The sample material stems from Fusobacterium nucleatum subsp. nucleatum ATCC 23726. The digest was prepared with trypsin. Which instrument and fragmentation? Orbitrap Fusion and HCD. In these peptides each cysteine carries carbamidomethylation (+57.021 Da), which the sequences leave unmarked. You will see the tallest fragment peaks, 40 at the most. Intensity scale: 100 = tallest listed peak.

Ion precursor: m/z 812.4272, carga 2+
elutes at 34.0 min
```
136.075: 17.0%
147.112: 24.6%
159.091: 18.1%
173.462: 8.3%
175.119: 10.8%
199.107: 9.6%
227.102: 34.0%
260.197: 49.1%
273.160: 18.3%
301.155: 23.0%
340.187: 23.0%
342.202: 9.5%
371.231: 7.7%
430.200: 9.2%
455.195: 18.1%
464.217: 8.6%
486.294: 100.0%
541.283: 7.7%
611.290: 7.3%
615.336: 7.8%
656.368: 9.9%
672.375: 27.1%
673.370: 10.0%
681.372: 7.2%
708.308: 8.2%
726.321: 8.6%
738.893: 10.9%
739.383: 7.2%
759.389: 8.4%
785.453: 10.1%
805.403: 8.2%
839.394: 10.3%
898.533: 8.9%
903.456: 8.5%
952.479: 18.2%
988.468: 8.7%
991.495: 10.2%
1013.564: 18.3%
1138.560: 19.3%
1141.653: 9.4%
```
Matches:
1. FN[Deamidated]GYKDLLWPELK (0.99)
Chemical formula: C79H114N16O21
Calculated mass: 1622.8344 Da
Error: +3.3 ppm
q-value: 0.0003
Fragment annotation:
```
136.075: 17.0% Y immonium
147.112: 24.6% y1
159.091: 18.1% W immonium
173.462: 8.3% unassigned
175.119: 10.8% unassigned
199.107: 9.6% int(PE-28)
227.102: 34.0% int(PE)
260.197: 49.1% y2
273.160: 18.3% unassigned
301.155: 23.0% unassigned
340.187: 23.0% int(PEL)
342.202: 9.5% int(DLL)
371.231: 7.7% y3-18
430.200: 9.2% unassigned
455.195: 18.1% unassigned
464.217: 8.6% int(N[Deamidated]GYK)
486.294: 100.0% y4
541.283: 7.7% unassigned
611.290: 7.3% b5
615.336: 7.8% unassigned
656.368: 9.9% unassigned
672.375: 27.1% y5
673.370: 10.0% unassigned
681.372: 7.2% y11^2
708.308: 8.2% b6-18
726.321: 8.6% b6
738.893: 10.9% y12^2
739.383: 7.2% b12^2
759.389: 8.4% unassigned
785.453: 10.1% y6
805.403: 8.2% unassigned
839.394: 10.3% b7
898.533: 8.9% y7
903.456: 8.5% unassigned
952.479: 18.2% b8
988.468: 8.7% unassigned
991.495: 10.2% unassigned
1013.564: 18.3% y8
1138.560: 19.3% b9
1141.653: 9.4% y9
```